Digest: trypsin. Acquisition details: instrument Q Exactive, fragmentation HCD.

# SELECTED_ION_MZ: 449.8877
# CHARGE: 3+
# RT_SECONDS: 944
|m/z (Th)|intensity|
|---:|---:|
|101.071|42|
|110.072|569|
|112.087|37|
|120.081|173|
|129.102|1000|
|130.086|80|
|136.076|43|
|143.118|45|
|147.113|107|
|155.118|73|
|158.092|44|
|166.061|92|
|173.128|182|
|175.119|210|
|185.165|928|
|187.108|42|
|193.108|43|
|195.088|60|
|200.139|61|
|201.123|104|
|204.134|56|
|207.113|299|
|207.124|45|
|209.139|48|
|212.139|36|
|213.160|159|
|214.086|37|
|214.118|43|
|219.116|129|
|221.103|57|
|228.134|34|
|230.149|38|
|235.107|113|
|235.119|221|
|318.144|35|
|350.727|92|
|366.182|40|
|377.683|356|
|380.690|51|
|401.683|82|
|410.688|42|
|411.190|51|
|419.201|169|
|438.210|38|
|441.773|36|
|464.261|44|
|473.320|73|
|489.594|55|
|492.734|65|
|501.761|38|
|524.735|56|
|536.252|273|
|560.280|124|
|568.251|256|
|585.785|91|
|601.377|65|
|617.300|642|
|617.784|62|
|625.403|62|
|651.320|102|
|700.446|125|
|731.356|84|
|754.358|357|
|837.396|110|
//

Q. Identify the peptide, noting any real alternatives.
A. IVSFM(ox)HGGAQER - secure

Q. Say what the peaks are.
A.
ion	m/z
imm Q	101.071
imm H	110.072
imm R-NH3	112.087
imm F	120.081
y1-NH3	158.092
y1	175.119
a2	185.165
internal-VS	187.108
internal-HG	195.088
internal-SF-CO	207.113
b2	213.160
internal-SF	235.107
b6^2+	366.182
y7^2+	377.683
y9-CH4SO^2+	492.734
y9^2+	524.735
y10-CH4SO^2+	536.252
y5	560.280
y10^2+	568.251
y11-CH4SO^2+	585.785
y6	617.300
y11^2+	617.784
b6	731.356
y7	754.358
y8-CH4SO	837.396

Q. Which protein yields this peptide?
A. Cysteine desulfurase IscS (iscS, A3DDC6, Acetivibrio thermocellus), residues 223 to 234.

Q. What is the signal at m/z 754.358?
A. That's y7 at m/z 754.358, in other words the last 7 residues (HGGAQER), charge 1+.

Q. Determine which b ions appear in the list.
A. b2 and b6.